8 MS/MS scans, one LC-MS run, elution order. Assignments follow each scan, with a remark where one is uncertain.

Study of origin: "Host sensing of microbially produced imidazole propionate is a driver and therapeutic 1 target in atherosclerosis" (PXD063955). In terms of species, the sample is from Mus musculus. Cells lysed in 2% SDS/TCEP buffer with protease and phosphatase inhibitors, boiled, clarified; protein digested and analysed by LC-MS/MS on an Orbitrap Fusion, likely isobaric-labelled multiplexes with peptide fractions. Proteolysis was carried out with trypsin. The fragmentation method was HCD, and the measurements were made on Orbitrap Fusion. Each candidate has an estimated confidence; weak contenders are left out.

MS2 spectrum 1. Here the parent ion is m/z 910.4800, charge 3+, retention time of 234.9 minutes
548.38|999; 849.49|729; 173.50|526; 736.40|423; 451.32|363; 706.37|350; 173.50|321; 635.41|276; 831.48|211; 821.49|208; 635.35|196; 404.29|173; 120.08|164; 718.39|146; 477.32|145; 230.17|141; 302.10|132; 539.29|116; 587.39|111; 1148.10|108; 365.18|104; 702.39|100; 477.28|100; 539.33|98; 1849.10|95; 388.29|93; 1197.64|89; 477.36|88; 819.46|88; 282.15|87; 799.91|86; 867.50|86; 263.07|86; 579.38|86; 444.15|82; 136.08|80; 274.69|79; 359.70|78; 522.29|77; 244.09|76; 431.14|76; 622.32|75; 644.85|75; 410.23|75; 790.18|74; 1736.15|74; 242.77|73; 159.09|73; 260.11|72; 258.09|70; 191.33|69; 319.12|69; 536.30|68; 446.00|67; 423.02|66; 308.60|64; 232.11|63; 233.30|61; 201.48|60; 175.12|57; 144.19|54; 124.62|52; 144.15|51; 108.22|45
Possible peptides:
* (+304.21)-VC(+57.02)ATLPPSTGVTC(+57.02)VC(+57.02)WSPK(+304.21) selected as M+1, 0.99
Fragment assignments:
548.38|999 = y2; 849.49|729 = b5; 173.50|526 = ?; 736.40|423 = b4; 451.32|363 = y1; 706.37|350 = ?; 173.50|321 = ?; 635.41|276 = y3; 831.48|211 = b5-H2O; 821.49|208 = y4; 635.35|196 = b3; 404.29|173 = b1; 120.08|164 = ?; 718.39|146 = b4-H2O; 477.32|145 = ?; 230.17|141 = ?; 302.10|132 = ?; 539.29|116 = int. PPSTGV; 587.39|111 = ?; 1148.10|108 = ?; 365.18|104 = ?; 702.39|100 = ?; 477.28|100 = ?; 539.33|98 = ?; 1849.10|95 = ?; 388.29|93 = ?; 1197.64|89 = ?; 477.36|88 = ?; 819.46|88 = ?; 282.15|87 = int. PPS; 799.91|86 = y11++; 867.50|86 = ?; 263.07|86 = ?; 579.38|86 = ?; 444.15|82 = ?; 136.08|80 = ?; 274.69|79 = y2++; 359.70|78 = ?; 522.29|77 = ?; 244.09|76 = ?; 431.14|76 = ?; 622.32|75 = ?; 644.85|75 = ?; 410.23|75 = ?; 790.18|74 = ?; 1736.15|74 = ?; 242.77|73 = ?; 159.09|73 = immonium W; 260.11|72 = int. C(+57.02)V; 258.09|70 = ?; 191.33|69 = ?; 319.12|69 = ?; 536.30|68 = ?; 446.00|67 = ?; 423.02|66 = ?; 308.60|64 = ?; 232.11|63 = int. C(+57.02)V-CO; 233.30|61 = ?; 201.48|60 = ?; 175.12|57 = ?; 144.19|54 = ?; 124.62|52 = ?; 144.15|51 = ?; 108.22|45 = ?

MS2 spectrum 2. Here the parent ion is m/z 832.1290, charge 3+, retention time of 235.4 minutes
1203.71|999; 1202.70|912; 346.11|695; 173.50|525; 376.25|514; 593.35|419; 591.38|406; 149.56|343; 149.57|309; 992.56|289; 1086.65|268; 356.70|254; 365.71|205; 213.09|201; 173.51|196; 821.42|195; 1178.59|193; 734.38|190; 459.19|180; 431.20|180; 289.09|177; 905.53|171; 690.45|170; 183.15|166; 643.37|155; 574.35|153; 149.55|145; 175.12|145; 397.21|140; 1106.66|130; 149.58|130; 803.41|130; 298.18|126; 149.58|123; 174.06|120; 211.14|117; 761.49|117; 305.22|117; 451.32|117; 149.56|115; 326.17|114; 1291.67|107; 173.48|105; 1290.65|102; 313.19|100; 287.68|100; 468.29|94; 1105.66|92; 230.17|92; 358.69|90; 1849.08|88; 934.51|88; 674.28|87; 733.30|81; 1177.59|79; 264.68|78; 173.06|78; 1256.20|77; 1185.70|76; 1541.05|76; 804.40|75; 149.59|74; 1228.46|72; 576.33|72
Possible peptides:
* (+304.21)-APTC(+57.02)SLDGALPLSAQIPALHR selected as M+2, 0.99
Fragment assignments:
1203.71|999 = y11 iso1; 1202.70|912 = y11; 346.11|695 = ?; 173.50|525 = ?; 376.25|514 = b1; 593.35|419 = y5; 591.38|406 = ?; 149.56|343 = ?; 149.57|309 = ?; 992.56|289 = y9; 1086.65|268 = ?; 356.70|254 = ?; 365.71|205 = ?; 213.09|201 = ?; 173.51|196 = ?; 821.42|195 = b5; 1178.59|193 = b9 iso1; 734.38|190 = b4; 459.19|180 = ?; 431.20|180 = ?; 289.09|177 = ?; 905.53|171 = y8; 690.45|170 = ?; 183.15|166 = ?; 643.37|155 = ?; 574.35|153 = b3; 149.55|145 = ?; 175.12|145 = y1; 397.21|140 = ?; 1106.66|130 = y10 iso1; 149.58|130 = ?; 803.41|130 = b5-H2O; 298.18|126 = int. PLS; 149.58|123 = ?; 174.06|120 = ?; 211.14|117 = ?; 761.49|117 = ?; 305.22|117 = whole tag; 451.32|117 = ?; 149.56|115 = ?; 326.17|114 = ?; 1291.67|107 = ?; 173.48|105 = ?; 1290.65|102 = ?; 313.19|100 = int. AQI; 287.68|100 = ?; 468.29|94 = ?; 1105.66|92 = y10; 230.17|92 = ?; 358.69|90 = ?; 1849.08|88 = ?; 934.51|88 = b6; 674.28|87 = int. PTC(+57.02)SLD; 733.30|81 = ?; 1177.59|79 = b9; 264.68|78 = ?; 173.06|78 = ?; 1256.20|77 = ?; 1185.70|76 = ?; 1541.05|76 = ?; 804.40|75 = ?; 149.59|74 = ?; 1228.46|72 = ?; 576.33|72 = y5-NH3

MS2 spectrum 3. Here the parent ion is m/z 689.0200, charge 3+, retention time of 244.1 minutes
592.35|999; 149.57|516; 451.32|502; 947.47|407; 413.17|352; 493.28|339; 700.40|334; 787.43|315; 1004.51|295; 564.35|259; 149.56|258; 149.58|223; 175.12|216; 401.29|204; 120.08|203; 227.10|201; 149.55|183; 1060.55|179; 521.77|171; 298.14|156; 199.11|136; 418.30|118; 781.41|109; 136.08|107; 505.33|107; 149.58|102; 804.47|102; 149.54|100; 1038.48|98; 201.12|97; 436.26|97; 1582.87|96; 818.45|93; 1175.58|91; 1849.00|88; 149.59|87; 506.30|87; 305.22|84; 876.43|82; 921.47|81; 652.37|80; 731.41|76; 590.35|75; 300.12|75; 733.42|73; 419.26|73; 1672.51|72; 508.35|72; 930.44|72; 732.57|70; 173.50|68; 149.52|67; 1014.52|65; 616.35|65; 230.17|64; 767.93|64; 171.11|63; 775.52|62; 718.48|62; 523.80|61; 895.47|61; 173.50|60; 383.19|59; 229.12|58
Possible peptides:
* (+304.21)-MGVPEADLC(+57.02)SPSDLLR selected as M+1, 0.99
Fragment assignments:
592.35|999 = b3; 149.57|516 = ?; 451.32|502 = ?; 947.47|407 = y8; 413.17|352 = int. PEAD; 493.28|339 = b2; 700.40|334 = y6; 787.43|315 = y7; 1004.51|295 = b7; 564.35|259 = a3; 149.56|258 = ?; 149.58|223 = ?; 175.12|216 = y1; 401.29|204 = y3; 120.08|203 = ?; 227.10|201 = int. PE; 149.55|183 = ?; 1060.55|179 = y9; 521.77|171 = ?; 298.14|156 = int. PEA; 199.11|136 = int. PE-CO; 418.30|118 = ?; 781.41|109 = ?; 136.08|107 = ?; 505.33|107 = ?; 149.58|102 = ?; 804.47|102 = ?; 149.54|100 = ?; 1038.48|98 = ?; 201.12|97 = int. DL-CO; 436.26|97 = b1; 1582.87|96 = ?; 818.45|93 = b5; 1175.58|91 = y10; 1849.00|88 = ?; 149.59|87 = ?; 506.30|87 = ?; 305.22|84 = whole tag; 876.43|82 = ?; 921.47|81 = ?; 652.37|80 = ?; 731.41|76 = ?; 590.35|75 = ?; 300.12|75 = int. PSD; 733.42|73 = ?; 419.26|73 = ?; 1672.51|72 = ?; 508.35|72 = ?; 930.44|72 = y8-NH3; 732.57|70 = ?; 173.50|68 = ?; 149.52|67 = ?; 1014.52|65 = ?; 616.35|65 = ?; 230.17|64 = ?; 767.93|64 = ?; 171.11|63 = ?; 775.52|62 = ?; 718.48|62 = ?; 523.80|61 = ?; 895.47|61 = ?; 173.50|60 = ?; 383.19|59 = int. GVPE; 229.12|58 = int. DL

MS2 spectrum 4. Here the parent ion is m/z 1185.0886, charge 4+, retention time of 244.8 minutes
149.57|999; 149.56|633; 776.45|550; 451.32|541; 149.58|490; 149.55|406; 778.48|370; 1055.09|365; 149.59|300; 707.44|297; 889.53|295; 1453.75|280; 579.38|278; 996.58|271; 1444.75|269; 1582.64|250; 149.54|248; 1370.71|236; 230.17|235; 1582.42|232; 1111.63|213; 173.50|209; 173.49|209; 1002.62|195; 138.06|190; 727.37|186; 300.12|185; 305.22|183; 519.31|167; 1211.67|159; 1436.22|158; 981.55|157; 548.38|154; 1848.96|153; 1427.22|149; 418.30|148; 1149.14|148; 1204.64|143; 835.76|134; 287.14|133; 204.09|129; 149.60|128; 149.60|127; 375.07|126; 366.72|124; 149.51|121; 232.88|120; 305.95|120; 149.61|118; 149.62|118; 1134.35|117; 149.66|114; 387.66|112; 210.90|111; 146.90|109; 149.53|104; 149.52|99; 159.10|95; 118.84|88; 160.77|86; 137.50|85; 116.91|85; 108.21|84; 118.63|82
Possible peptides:
* (+304.21)-VDTGVILEEGELK(+304.21)DDGEDSEMQVDAPSDSSAMAQQK(+304.21) selected as M+1, 0.90
Fragment assignments:
149.57|999 = ?; 149.56|633 = ?; 776.45|550 = b5; 451.32|541 = y1; 149.58|490 = ?; 149.55|406 = ?; 778.48|370 = y4; 1055.09|365 = ?; 149.59|300 = ?; 707.44|297 = y3; 889.53|295 = b6; 1453.75|280 = y11; 579.38|278 = y2; 996.58|271 = b13++; 1444.75|269 = ?; 1582.64|250 = ?; 149.54|248 = ?; 1370.71|236 = ?; 230.17|235 = ?; 1582.42|232 = ?; 1111.63|213 = ?; 173.50|209 = ?; 173.49|209 = ?; 1002.62|195 = b7; 138.06|190 = ?; 727.37|186 = y11++; 300.12|185 = int. PSD; 305.22|183 = whole tag; 519.31|167 = b2; 1211.67|159 = ?; 1436.22|158 = ?; 981.55|157 = ?; 548.38|154 = ?; 1848.96|153 = ?; 1427.22|149 = ?; 418.30|148 = ?; 1149.14|148 = ?; 1204.64|143 = b17++; 835.76|134 = ?; 287.14|133 = ?; 204.09|129 = ?; 149.60|128 = ?; 149.60|127 = ?; 375.07|126 = ?; 366.72|124 = ?; 149.51|121 = ?; 232.88|120 = ?; 305.95|120 = ?; 149.61|118 = ?; 149.62|118 = ?; 1134.35|117 = ?; 149.66|114 = ?; 387.66|112 = ?; 210.90|111 = ?; 146.90|109 = ?; 149.53|104 = ?; 149.52|99 = ?; 159.10|95 = ?; 118.84|88 = ?; 160.77|86 = ?; 137.50|85 = ?; 116.91|85 = ?; 108.21|84 = ?; 118.63|82 = ?

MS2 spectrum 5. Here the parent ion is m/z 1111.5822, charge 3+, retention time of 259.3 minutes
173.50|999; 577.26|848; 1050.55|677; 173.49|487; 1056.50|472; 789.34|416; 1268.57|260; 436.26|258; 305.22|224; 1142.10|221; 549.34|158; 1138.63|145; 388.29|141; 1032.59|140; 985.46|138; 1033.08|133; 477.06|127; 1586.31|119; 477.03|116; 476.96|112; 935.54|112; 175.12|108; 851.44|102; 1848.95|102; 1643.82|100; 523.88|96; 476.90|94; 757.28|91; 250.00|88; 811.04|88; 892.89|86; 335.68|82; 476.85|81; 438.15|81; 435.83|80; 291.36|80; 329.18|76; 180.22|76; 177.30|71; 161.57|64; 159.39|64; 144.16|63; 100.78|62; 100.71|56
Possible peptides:
* (+304.21)-MISEGLDPELLEK(+304.21)PDAPVPN(+0.98)GESER selected as M+1, 0.80
* something else, 0.20
Fragment assignments:
173.50|999 = ?; 577.26|848 = y5; 1050.55|677 = b7; 173.49|487 = ?; 1056.50|472 = y10; 789.34|416 = y7; 1268.57|260 = y12; 436.26|258 = b1; 305.22|224 = whole tag; 1142.10|221 = ?; 549.34|158 = b2; 1138.63|145 = b15++; 388.29|141 = ?; 1032.59|140 = b13++; 985.46|138 = y9; 1033.08|133 = ?; 477.06|127 = ?; 1586.31|119 = ?; 477.03|116 = ?; 476.96|112 = ?; 935.54|112 = ?; 175.12|108 = y1; 851.44|102 = ?; 1848.95|102 = ?; 1643.82|100 = ?; 523.88|96 = ?; 476.90|94 = ?; 757.28|91 = ?; 250.00|88 = ?; 811.04|88 = ?; 892.89|86 = ?; 335.68|82 = ?; 476.85|81 = ?; 438.15|81 = ?; 435.83|80 = ?; 291.36|80 = ?; 329.18|76 = ?; 180.22|76 = ?; 177.30|71 = ?; 161.57|64 = ?; 159.39|64 = ?; 144.16|63 = ?; 100.78|62 = ?; 100.71|56 = ?

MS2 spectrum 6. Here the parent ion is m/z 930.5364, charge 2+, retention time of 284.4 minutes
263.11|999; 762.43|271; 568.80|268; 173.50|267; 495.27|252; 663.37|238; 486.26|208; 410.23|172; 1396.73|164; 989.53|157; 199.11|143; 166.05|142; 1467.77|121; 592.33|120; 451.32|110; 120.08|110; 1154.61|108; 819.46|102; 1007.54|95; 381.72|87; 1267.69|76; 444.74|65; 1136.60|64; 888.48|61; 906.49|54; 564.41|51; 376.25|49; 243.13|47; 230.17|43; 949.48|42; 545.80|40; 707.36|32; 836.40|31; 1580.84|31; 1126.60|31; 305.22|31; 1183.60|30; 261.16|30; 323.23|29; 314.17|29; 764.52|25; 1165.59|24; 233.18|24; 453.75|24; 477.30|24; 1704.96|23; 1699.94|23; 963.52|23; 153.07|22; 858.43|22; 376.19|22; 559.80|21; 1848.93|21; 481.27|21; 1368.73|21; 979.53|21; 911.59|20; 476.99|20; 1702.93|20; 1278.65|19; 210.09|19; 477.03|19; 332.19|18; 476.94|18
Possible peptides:
* (+304.21)-ATN(+0.98)DEIFSILK(+304.21), 0.90
Fragment assignments:
263.11|999 = ?; 762.43|271 = ?; 568.80|268 = ?; 173.50|267 = ?; 495.27|252 = ?; 663.37|238 = ?; 486.26|208 = ?; 410.23|172 = ?; 1396.73|164 = ?; 989.53|157 = ?; 199.11|143 = ?; 166.05|142 = ?; 1467.77|121 = ?; 592.33|120 = b3; 451.32|110 = y1; 120.08|110 = immonium F; 1154.61|108 = ?; 819.46|102 = ?; 1007.54|95 = ?; 381.72|87 = ?; 1267.69|76 = ?; 444.74|65 = ?; 1136.60|64 = ?; 888.48|61 = ?; 906.49|54 = ?; 564.41|51 = y2; 376.25|49 = b1; 243.13|47 = ?; 230.17|43 = ?; 949.48|42 = b6; 545.80|40 = ?; 707.36|32 = b4; 836.40|31 = b5; 1580.84|31 = ?; 1126.60|31 = ?; 305.22|31 = whole tag; 1183.60|30 = b8; 261.16|30 = ?; 323.23|29 = ?; 314.17|29 = ?; 764.52|25 = y4; 1165.59|24 = b8-H2O; 233.18|24 = ?; 453.75|24 = ?; 477.30|24 = b2; 1704.96|23 = ?; 1699.94|23 = ?; 963.52|23 = ?; 153.07|22 = ?; 858.43|22 = ?; 376.19|22 = ?; 559.80|21 = ?; 1848.93|21 = ?; 481.27|21 = ?; 1368.73|21 = ?; 979.53|21 = ?; 911.59|20 = y5; 476.99|20 = ?; 1702.93|20 = ?; 1278.65|19 = b9-H2O; 210.09|19 = ?; 477.03|19 = ?; 332.19|18 = ?; 476.94|18 = ?

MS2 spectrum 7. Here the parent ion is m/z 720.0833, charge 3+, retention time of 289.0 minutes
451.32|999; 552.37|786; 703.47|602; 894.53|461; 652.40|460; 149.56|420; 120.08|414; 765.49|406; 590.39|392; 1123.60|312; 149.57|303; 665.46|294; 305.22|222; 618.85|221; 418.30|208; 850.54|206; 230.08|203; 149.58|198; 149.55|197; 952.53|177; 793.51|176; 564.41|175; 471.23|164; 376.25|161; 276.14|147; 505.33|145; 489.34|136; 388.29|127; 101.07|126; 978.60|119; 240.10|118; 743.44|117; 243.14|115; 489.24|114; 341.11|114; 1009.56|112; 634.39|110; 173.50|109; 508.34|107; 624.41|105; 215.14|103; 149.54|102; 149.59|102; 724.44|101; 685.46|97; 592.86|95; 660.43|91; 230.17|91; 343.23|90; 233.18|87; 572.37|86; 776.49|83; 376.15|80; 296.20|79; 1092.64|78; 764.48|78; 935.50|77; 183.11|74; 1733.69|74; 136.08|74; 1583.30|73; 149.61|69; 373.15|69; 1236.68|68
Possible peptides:
* (+304.21)-ISFLEN(+0.98)NLEQLTK(+304.21), 0.90
* (+304.21)-ISFLENN(+0.98)LEQLTK(+304.21), 0.05
Same sequence; the site is what is uncertain.
Fragment assignments for the first candidate:
451.32|999 = y1; 552.37|786 = y2; 703.47|602 = ?; 894.53|461 = b5; 652.40|460 = b3; 149.56|420 = ?; 120.08|414 = immonium F; 765.49|406 = b4; 590.39|392 = ?; 1123.60|312 = b7; 149.57|303 = ?; 665.46|294 = y3; 305.22|222 = whole tag; 618.85|221 = ?; 418.30|208 = b1; 850.54|206 = ?; 230.08|203 = int. N(+0.98)N; 149.58|198 = ?; 149.55|197 = ?; 952.53|177 = ?; 793.51|176 = y4; 564.41|175 = ?; 471.23|164 = ?; 376.25|161 = ?; 276.14|147 = ?; 505.33|145 = b2; 489.34|136 = ?; 388.29|127 = ?; 101.07|126 = immonium Q; 978.60|119 = ?; 240.10|118 = ?; 743.44|117 = ?; 243.14|115 = int. LE; 489.24|114 = ?; 341.11|114 = ?; 1009.56|112 = b6; 634.39|110 = b3-H2O; 173.50|109 = ?; 508.34|107 = ?; 624.41|105 = a3; 215.14|103 = int. LT; 149.54|102 = ?; 149.59|102 = ?; 724.44|101 = ?; 685.46|97 = ?; 592.86|95 = ?; 660.43|91 = ?; 230.17|91 = ?; 343.23|90 = ?; 233.18|87 = ?; 572.37|86 = ?; 776.49|83 = y4-NH3; 376.15|80 = ?; 296.20|79 = ?; 1092.64|78 = ?; 764.48|78 = ?; 935.50|77 = ?; 183.11|74 = ?; 1733.69|74 = ?; 136.08|74 = ?; 1583.30|73 = ?; 149.61|69 = ?; 373.15|69 = ?; 1236.68|68 = b8

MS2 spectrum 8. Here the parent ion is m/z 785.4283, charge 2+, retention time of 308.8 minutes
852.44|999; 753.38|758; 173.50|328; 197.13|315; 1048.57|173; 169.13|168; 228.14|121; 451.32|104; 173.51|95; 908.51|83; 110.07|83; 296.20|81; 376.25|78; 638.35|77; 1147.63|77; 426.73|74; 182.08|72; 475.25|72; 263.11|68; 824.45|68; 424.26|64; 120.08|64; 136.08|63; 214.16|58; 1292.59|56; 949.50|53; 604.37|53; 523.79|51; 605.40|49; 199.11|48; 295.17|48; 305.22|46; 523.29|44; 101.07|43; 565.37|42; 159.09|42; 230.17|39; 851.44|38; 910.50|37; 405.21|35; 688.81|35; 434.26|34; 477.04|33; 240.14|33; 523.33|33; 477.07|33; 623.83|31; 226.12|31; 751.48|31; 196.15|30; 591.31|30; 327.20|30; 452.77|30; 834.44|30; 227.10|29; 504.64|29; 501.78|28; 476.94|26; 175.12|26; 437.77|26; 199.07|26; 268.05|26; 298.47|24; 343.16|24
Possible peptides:
* (+304.21)-AFDDVPVVQIY, 0.99
Fragment assignments:
852.44|999 = b5; 753.38|758 = b4; 173.50|328 = ?; 197.13|315 = int. VP; 1048.57|173 = b7; 169.13|168 = int. VP-CO; 228.14|121 = int. VQ; 451.32|104 = ?; 173.51|95 = ?; 908.51|83 = ?; 110.07|83 = ?; 296.20|81 = int. VPV; 376.25|78 = b1; 638.35|77 = b3; 1147.63|77 = b8; 426.73|74 = ?; 182.08|72 = y1; 475.25|72 = ?; 263.11|68 = ?; 824.45|68 = a5; 424.26|64 = int. PVVQ; 120.08|64 = immonium F; 136.08|63 = immonium Y; 214.16|58 = ?; 1292.59|56 = ?; 949.50|53 = b6; 604.37|53 = ?; 523.79|51 = ?; 605.40|49 = ?; 199.11|48 = ?; 295.17|48 = y2; 305.22|46 = whole tag; 523.29|44 = ?; 101.07|43 = immonium Q; 565.37|42 = ?; 159.09|42 = ?; 230.17|39 = ?; 851.44|38 = ?; 910.50|37 = ?; 405.21|35 = y3-H2O; 688.81|35 = ?; 434.26|34 = ?; 477.04|33 = ?; 240.14|33 = ?; 523.33|33 = b2; 477.07|33 = ?; 623.83|31 = ?; 226.12|31 = ?; 751.48|31 = ?; 196.15|30 = ?; 591.31|30 = ?; 327.20|30 = int. VVQ; 452.77|30 = ?; 834.44|30 = b5-H2O; 227.10|29 = ?; 504.64|29 = ?; 501.78|28 = ?; 476.94|26 = ?; 175.12|26 = ?; 437.77|26 = ?; 199.07|26 = ?; 268.05|26 = ?; 298.47|24 = ?; 343.16|24 = ?